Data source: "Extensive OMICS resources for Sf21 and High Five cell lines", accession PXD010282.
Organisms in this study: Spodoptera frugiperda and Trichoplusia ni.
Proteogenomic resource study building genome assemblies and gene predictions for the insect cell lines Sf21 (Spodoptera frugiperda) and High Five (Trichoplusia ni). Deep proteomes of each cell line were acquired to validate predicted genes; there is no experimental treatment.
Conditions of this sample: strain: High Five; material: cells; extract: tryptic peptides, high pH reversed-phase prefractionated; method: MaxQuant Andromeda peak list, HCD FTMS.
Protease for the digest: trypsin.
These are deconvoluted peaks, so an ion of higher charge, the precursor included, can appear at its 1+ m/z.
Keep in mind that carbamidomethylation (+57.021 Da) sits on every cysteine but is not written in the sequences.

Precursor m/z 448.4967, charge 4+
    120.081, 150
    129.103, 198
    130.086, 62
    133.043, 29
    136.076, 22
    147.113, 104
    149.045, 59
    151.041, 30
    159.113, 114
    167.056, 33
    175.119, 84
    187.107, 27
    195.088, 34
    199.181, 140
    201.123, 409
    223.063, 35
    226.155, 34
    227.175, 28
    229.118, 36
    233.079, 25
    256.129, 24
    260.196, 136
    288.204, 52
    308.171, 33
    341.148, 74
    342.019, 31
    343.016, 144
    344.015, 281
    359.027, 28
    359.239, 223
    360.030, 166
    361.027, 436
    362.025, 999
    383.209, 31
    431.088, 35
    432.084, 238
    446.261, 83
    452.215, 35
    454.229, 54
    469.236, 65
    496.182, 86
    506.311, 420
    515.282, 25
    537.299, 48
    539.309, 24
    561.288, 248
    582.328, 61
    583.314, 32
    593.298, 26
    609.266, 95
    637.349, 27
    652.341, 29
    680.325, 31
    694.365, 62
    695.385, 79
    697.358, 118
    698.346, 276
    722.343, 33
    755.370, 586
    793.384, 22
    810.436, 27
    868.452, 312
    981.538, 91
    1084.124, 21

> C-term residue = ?
That is lysine (K).

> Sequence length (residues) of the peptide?
16 amino acid residues.

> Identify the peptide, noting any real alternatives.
{"DIKPENLLIGHN(deam)GELK": "99%"}

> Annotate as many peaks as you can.
- 147.113: y1 +K
- 260.196: y2 +L
- 446.261: y4 +GE
- 561.288: y5 +N(deam)
- 698.346: y6 +H
- 755.370: y7 +G
- 868.452: y8 +I
- 981.538: y9 +L
- 229.118: b2 +DI
- 583.314: b5 +KPE
- 697.358: b6 +N
- 810.436: b7 +L
- 129.103: y1-H2O
- 130.086: y1-NH3
- 680.325: b6-NH3
- 201.123: a2
- 308.171: internal IGH
- 341.148: internal PEN
- 454.229: internal PENL

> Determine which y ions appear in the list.
y1, y2, y4, y5, y6, y7, y8 and y9.